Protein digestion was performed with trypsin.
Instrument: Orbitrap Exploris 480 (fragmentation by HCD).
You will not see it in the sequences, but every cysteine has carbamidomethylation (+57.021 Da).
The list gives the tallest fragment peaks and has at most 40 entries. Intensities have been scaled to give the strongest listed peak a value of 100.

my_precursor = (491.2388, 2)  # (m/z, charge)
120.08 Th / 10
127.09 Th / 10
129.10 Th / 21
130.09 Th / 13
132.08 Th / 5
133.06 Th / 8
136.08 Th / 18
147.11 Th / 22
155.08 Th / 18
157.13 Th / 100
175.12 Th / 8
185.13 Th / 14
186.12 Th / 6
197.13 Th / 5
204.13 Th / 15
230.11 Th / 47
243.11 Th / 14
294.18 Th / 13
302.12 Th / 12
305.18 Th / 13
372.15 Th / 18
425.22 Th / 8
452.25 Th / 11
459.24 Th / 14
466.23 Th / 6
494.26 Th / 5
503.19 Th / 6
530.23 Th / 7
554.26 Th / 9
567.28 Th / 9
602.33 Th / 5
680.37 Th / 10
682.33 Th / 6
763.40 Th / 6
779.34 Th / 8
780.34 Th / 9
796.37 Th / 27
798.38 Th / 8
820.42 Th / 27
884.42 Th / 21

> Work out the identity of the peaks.
mz,ion
147.11,y1 +K
204.13,y2 +G
305.18,y3 +T
452.25,y4 +F
567.28,y5 +D
680.37,y6 +L
884.42,y8 +GM(ox)
155.08,b2 +PG
302.12,b3 +M(ox)
530.23,b5 +LD
129.10,y1-H2O
130.09,y1-NH3
186.12,y2-H2O
763.40,y7-CH4SO
820.42,y8-CH4SO
466.23,b5-CH4SO
127.09,a2
459.24,precursor-CH4SO(2+)
120.08,imm. F

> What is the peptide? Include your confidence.
  PGM(ox)LDFTGK (98%)

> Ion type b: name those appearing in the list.
b2, b3 and b5.

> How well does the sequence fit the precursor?
The theoretical m/z is 491.2391, which gives an error of -0.7 ppm.

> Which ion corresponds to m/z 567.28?
m/z 567.28, ion y5, the last 5 residues (DFTGK), charge 1+.

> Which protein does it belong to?
Acyl-CoA-binding protein (DBI, P07108), residues 45 to 53.